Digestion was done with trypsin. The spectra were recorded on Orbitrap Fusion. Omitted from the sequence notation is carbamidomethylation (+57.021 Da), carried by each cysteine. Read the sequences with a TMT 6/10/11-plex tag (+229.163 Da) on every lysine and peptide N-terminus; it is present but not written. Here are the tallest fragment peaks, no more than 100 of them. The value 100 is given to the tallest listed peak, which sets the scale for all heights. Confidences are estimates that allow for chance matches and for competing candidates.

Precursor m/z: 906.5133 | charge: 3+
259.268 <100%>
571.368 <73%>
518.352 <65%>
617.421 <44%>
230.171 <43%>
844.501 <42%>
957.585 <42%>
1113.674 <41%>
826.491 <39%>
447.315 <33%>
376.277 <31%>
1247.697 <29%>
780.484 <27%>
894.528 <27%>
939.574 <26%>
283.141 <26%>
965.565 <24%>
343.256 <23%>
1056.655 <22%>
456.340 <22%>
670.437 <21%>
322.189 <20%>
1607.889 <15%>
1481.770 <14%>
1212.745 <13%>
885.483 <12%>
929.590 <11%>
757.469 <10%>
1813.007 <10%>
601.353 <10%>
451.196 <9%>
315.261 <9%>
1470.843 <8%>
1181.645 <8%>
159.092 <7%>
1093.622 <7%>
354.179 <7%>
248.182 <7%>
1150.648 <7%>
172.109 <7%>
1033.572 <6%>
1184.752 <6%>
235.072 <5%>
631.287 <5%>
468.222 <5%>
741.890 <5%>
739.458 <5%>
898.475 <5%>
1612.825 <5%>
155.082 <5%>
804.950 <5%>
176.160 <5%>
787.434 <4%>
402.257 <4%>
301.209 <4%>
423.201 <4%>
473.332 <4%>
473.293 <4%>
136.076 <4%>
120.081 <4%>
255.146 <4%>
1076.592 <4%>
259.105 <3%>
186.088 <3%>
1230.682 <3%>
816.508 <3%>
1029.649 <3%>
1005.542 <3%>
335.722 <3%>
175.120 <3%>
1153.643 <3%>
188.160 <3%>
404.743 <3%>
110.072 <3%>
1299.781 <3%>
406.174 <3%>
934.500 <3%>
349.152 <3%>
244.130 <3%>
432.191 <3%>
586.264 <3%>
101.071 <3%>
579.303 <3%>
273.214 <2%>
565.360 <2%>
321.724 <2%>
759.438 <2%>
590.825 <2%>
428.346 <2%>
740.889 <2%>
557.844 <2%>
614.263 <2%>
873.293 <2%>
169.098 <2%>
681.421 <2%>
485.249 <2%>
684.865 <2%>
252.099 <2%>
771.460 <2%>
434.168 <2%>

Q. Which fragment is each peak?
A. Imm-Q (101.071); Imm-Y (136.076); PG internal (155.082); GQ internal (186.088); tag ion (230.171); GVS internal (244.130); SGN internal (259.105); PGQ internal (283.141); a1 (315.261); b1 (343.256); ANY internal (349.152); PGQA internal (354.179); y1 (376.277); a2 (428.346); y2 (447.315); b2 (456.340); PGQAN internal (468.222); y3 (518.352); b3 (571.368); y4 (617.421); PGQANY internal (631.287); b4 (670.437); b5-H2O (739.458); b5 (757.469); y5 (780.484); a6 (816.508); b6-H2O (826.491); b6 (844.501); y6 (894.528); a7 (929.590); b7-H2O (939.574); b7 (957.585); y7 (965.565); b8 (1056.655); y8-NH3 (1076.592); y8 (1093.622); b9 (1113.674); y9 (1150.648); a10 (1184.752); b10 (1212.745); y10-NH3 (1230.682); y10 (1247.697); b11 (1299.781); b13 (1470.843); b15-NH3 (1607.889)

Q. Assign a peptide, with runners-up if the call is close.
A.
- IIN[Deamidated]VSSIVGVSGNPGQANYVAAK (0.99)

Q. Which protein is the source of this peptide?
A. 3-oxoacyl-[acyl-carrier-protein] reductase FabG (fabG, P51831), residues 136 to 158.